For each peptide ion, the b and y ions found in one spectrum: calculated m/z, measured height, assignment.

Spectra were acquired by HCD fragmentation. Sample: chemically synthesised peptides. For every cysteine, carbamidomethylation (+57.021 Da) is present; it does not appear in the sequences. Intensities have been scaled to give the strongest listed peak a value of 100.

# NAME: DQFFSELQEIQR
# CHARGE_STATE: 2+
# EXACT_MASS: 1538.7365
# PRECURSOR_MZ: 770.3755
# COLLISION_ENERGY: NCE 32
No.	Ion m/z	RelativeIntensity	label
1	244.093	100	b2
2	1002.521	92	y8
3	1149.590	66	y9
4	1296.658	42	y10
5	786.447	35	y6
6	391.161	31	b3
7	673.363	29	y5
8	915.489	24	y7
9	175.119	18	y1
10	545.304	17	y4
11	303.178	12	y2
12	416.262	12	y3
13	538.230	3	b4
14	575.299	1	y9 2+
15	625.262	1	b5
16	648.833	1	y10 2+
END

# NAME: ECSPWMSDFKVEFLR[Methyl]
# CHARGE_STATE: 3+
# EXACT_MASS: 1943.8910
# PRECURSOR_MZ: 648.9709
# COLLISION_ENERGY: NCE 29
No.	Ion m/z	RelativeIntensity	label
1	784.900	100	y12 2+
2	828.416	57	y13 2+
3	643.334	56	y10 2+
4	736.374	42	y11 2+
5	578.330	41	y4
6	577.814	38	y9 2+
7	476.784	31	y7 2+
8	677.398	29	y5
9	1154.620	17	y9
10	290.081	16	b2
11	1285.661	14	y10
12	805.493	10	y6
13	952.561	10	y7
14	449.287	9	y3
15	403.250	7	y6 2+
16	1067.588	7	y8
17	189.135	6	y1
18	377.113	5	b3
19	534.298	5	y8 2+
20	908.431	4	y14 2+
21	302.219	2	y2
22	1471.740	2	y11
END

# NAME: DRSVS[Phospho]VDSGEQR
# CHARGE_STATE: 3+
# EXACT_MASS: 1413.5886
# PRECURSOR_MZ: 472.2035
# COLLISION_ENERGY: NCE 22
No.	Ion m/z	RelativeIntensity	label
1	691.301	100	y6
2	576.274	70	y5
3	489.242	63	y4
4	625.234	48	b5
5	839.329	22	b7
6	288.640	21	y5 2+
7	724.303	19	b6
8	303.178	18	y2
9	346.154	17	y6 2+
10	432.220	17	y3
11	420.168	15	b7 2+
12	313.121	10	b5 2+
13	463.684	9	b8 2+
14	790.369	9	y7
15	395.688	6	y7 2+
16	175.119	5	y1
17	245.124	4	y4 2+
18	362.655	4	b6 2+
19	216.614	1	y3 2+
END

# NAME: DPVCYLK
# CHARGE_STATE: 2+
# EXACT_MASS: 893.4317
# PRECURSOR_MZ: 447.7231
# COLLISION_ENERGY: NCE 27
No.	Ion m/z	RelativeIntensity	label
1	390.210	100	y6 2+
2	583.291	68	y4
3	682.359	55	y5
4	147.113	32	y1
5	213.087	25	b2
6	260.197	16	y2
7	423.260	14	y3
8	312.155	9	b3
9	779.412	6	y6
10	341.683	5	y5 2+
11	635.249	5	b5
12	472.186	4	b4
13	748.333	2	b6
END

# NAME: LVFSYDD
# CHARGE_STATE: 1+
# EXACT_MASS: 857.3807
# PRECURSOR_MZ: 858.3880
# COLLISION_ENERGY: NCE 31
No.	Ion m/z	RelativeIntensity	label
1	213.160	100	b2
2	249.072	34	y2
3	412.135	28	y3
4	360.228	25	b3
5	447.260	12	b4
6	646.235	8	y5
7	499.167	7	y4
END

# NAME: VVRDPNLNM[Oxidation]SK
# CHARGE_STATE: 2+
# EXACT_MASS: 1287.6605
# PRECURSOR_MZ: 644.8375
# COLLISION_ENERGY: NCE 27
No.	Ion m/z	RelativeIntensity	label
1	470.272	100	b4
2	819.403	74	y7
3	234.145	39	y2
4	147.113	35	y1
5	908.495	30	b8
6	381.180	22	y3
7	794.452	22	b7
8	454.751	17	b8 2+
9	495.223	17	y4
10	528.269	17	b9 2+
11	1055.530	17	b9
12	1142.562	17	b10
13	355.245	13	b3
14	681.368	13	b6
15	934.430	13	y8
16	199.144	9	b2
17	571.785	9	b10 2+
18	595.303	9	y10 2+
END

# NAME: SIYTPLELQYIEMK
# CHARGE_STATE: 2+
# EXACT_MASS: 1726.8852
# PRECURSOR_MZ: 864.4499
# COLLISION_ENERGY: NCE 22
No.	Ion m/z	RelativeIntensity	label
1	1263.665	100	y10
2	632.336	65	y10 2+
3	465.234	36	b4
4	682.860	24	y11 2+
5	364.187	22	b3
6	1364.713	19	y11
7	764.392	18	y12 2+
8	201.123	15	b2
9	1527.776	12	y12
10	683.343	8	y5
11	924.486	8	y7
12	1053.529	8	y8
13	407.196	7	y3
14	811.402	5	y6
15	278.153	4	y2
16	1166.613	4	y9
17	520.280	3	y4
18	147.113	2	y1
19	804.414	2	b7
20	1321.704	2	b11
21	675.371	1	b6
22	917.498	1	b8
23	1045.556	1	b9
24	1208.620	1	b10
25	1450.746	1	b12
END

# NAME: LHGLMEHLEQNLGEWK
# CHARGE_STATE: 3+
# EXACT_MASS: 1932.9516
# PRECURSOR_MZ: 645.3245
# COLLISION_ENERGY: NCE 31
No.	Ion m/z	RelativeIntensity	label
1	251.150	100	b2
2	842.412	90	y14 2+
3	333.192	46	y2
4	409.703	37	b7 2+
5	1003.484	36	y8
6	147.113	30	y1
7	681.339	23	b6
8	519.256	20	y4
9	651.817	20	b11 2+
10	874.442	20	y7
11	1116.568	20	y9
12	746.383	16	y6
13	757.359	15	y12 2+
14	818.398	14	b7
15	801.391	13	b14 2+
16	813.901	11	y13 2+
17	308.172	10	b3
18	466.245	5	b8 2+
19	691.839	5	y11 2+
20	910.941	5	y15 2+
21	530.766	4	b9 2+
22	632.340	3	y5
END

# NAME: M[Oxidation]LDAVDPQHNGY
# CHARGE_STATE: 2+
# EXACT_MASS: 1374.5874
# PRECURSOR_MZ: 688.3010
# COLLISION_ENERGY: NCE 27
No.	Ion m/z	RelativeIntensity	label
1	715.316	100	y6
2	1115.475	55	y10
3	830.343	51	y7
4	261.127	50	b2
5	376.154	42	b3
6	447.191	38	b4
7	490.204	30	y4
8	1000.448	28	y9
9	929.411	25	y8
10	546.259	12	b5
11	661.286	11	b6
12	1228.559	6	y11
13	182.081	5	y1
14	353.146	4	y3
15	597.764	4	b11 2+
16	618.263	4	y5
17	239.103	2	y2
18	569.253	2	b10 2+
19	1023.456	2	b9
END

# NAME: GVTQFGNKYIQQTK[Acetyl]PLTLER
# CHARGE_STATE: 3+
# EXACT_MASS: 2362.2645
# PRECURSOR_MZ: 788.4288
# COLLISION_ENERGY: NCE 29
No.	Ion m/z	RelativeIntensity	label
1	728.430	100	y6
2	999.583	23	y8
3	898.536	17	y7
4	989.541	14	y16 2+
5	1127.642	13	y9
6	916.007	12	y15 2+
7	157.097	9	b2
8	364.719	9	y6 2+
9	518.293	9	y4
10	1108.579	9	b10
11	995.495	8	b9
12	1255.700	8	y10
13	175.119	7	y1
14	258.145	5	b3
15	832.431	5	b8
16	417.246	4	y3
17	449.771	4	y7 2+
18	533.272	4	b5
19	631.377	4	y5
20	1368.785	4	y11
21	304.162	3	y2
22	1104.095	3	y18 2+
23	1236.637	3	b11
24	1465.743	3	b13
25	386.203	2	b4
26	830.475	2	y13 2+
27	1053.571	2	y17 2+
28	1531.848	2	y12
29	498.251	1	b9 2+
30	887.497	1	y14 2+
END

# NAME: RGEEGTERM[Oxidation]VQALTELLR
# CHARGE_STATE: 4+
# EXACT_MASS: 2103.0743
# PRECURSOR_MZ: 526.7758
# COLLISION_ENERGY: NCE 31
No.	Ion m/z	RelativeIntensity	label
1	631.377	100	y5
2	680.817	93	b12 2+
3	645.299	49	b11 2+
4	581.269	41	b10 2+
5	530.330	36	y4
6	401.287	25	y3
7	531.735	24	b9 2+
8	815.499	18	y7
9	744.461	17	y6
10	737.359	16	b13 2+
11	175.119	12	y1
12	288.203	10	y2
13	525.591	8	b14 3+
14	316.192	6	y5 2+
15	387.849	5	b10 3+
16	454.214	5	b12 3+
17	343.172	4	b3
18	472.215	4	b4
19	529.237	4	b5
20	430.535	3	b11 3+
21	787.883	3	b14 2+
22	852.404	3	b15 2+
23	315.646	2	b6 2+
24	458.218	2	b8 2+
25	354.826	1	b9 3+
END